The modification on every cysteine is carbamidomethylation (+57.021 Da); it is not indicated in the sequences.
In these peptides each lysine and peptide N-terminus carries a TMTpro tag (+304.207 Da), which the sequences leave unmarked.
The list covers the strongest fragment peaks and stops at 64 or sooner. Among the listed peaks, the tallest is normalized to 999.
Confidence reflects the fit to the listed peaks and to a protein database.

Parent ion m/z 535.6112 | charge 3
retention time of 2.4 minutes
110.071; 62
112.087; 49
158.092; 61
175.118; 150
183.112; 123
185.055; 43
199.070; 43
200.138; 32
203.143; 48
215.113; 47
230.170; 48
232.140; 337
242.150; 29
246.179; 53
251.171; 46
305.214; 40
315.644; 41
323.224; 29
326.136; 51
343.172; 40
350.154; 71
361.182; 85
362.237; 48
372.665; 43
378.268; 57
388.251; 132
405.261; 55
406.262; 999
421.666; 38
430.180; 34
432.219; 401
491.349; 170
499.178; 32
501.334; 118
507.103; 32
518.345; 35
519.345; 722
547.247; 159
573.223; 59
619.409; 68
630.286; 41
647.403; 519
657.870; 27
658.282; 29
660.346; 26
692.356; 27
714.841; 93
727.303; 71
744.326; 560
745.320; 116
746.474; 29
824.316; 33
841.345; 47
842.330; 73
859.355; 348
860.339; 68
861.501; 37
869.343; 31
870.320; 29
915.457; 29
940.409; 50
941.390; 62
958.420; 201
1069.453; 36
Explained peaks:
- y1 +R, 175.118
- y2 +G, 232.140
- y3 +E, 361.182
- y4 +A, 432.219
- y5 +D, 547.247
- y6 +T[Dehydrated], 630.286
- y6++, 315.644
- y7 +N, 744.326
- y7++, 372.665
- y8 +D, 859.355
- y8++, 430.180
- y9 +V, 958.420
- b1 +T, 406.262
- b2 +I, 519.345
- b3 +Q, 647.403
- b4 +V, 746.474
- b5 +D, 861.501
- y1-NH3, 158.092
- y2-NH3, 215.113
- y3-H2O, 343.172
- y7-NH3, 727.303
- y8-H2O, 841.345
- y8-NH3, 842.330
- y8-NH3++, 421.666
- y9-H2O, 940.409
- y9-NH3, 941.390
- y10-NH3, 1069.453
- b2-H2O, 501.334
- a1, 378.268
- a2, 491.349
- a3, 619.409
- T[Dehydrated]D internal, 199.070
- IQ internal, 242.150
- immonium R-NH3, 112.087
- tag ion, 305.214
Proposed sequence: TIQVDNT[Dehydrated]DAEGR [0.90]
Monoisotopic mass: 1603.8127 Da
Precursor error: -0.5 ppm
Bonds covered: 11 of 11
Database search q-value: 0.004
Protein match: Cytosol aminopeptidase (LAP3, P28838)
Position in protein: 357-368
Taxon: Homo sapiens
Measured neutral mass: 1603.812 Da

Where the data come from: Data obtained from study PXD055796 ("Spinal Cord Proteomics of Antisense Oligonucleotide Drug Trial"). Organism: Homo sapiens. The sample: run type: fraction series; material: spinal cord tissue; extract: high-pH reversed-phase peptide fraction; fraction: 43. Digest: trypsin. The mass spectrometer used was Orbitrap Astral, with HCD as the fragmentation method.